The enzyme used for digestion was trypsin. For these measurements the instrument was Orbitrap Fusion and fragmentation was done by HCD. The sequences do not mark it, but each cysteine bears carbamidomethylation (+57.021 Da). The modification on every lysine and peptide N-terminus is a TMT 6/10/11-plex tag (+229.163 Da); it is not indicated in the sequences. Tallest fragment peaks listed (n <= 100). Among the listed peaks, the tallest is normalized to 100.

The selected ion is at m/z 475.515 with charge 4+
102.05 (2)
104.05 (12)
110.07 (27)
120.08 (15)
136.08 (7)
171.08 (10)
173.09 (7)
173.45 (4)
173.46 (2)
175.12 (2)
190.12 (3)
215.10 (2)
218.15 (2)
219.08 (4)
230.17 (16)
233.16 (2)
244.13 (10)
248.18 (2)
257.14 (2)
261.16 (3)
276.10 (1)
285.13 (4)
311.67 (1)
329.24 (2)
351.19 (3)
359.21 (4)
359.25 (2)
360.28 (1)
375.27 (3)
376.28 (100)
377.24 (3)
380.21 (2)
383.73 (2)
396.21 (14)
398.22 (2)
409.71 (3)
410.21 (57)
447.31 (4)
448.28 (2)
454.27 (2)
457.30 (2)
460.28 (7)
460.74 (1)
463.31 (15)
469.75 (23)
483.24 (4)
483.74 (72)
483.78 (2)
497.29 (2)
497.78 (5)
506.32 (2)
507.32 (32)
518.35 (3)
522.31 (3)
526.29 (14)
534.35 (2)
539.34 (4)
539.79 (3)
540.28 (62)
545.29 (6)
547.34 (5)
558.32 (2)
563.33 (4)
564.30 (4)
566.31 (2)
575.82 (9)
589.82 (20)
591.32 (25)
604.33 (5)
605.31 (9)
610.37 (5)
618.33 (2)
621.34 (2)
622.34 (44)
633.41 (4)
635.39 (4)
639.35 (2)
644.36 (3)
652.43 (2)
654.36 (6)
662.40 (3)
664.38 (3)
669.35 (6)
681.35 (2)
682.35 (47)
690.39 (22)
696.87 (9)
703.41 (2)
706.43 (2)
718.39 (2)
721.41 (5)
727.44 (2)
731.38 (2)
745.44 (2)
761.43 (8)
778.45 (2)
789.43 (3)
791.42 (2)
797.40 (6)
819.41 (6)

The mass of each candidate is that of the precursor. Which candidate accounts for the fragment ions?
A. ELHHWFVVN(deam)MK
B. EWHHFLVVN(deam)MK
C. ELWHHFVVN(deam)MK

Answer: B
Matched b and y ions by option: 10 for A, 15 for B and 12 for C.

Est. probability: 0.99
Marked peaks:
- imm. E, 102.05
- imm. M, 104.05
- imm. H, 110.07
- imm. F, 120.08
- VN(deam) internal, 215.10
- tag ion, 230.17
- FL-28 internal, 233.16
- HF-28 internal, 257.14
- FL internal, 261.16
- HF internal, 285.13
- y3(2+), 311.67
- b1, 359.21
- y1-17, 359.25
- y1, 376.28
- HFL internal, 398.22
- b4(2+), 410.21
- b5(2+), 483.74
- HFLV internal, 497.29
- y2, 507.32
- b6(2+), 540.28
- b2, 545.29
- b7(2+), 589.82
- y3-18, 604.33
- y3, 622.34
- b8(2+), 639.35
- a3, 654.36
- b3, 682.35
- b9(2+), 696.87
- y4, 721.41
- a4, 791.42
- b4, 819.41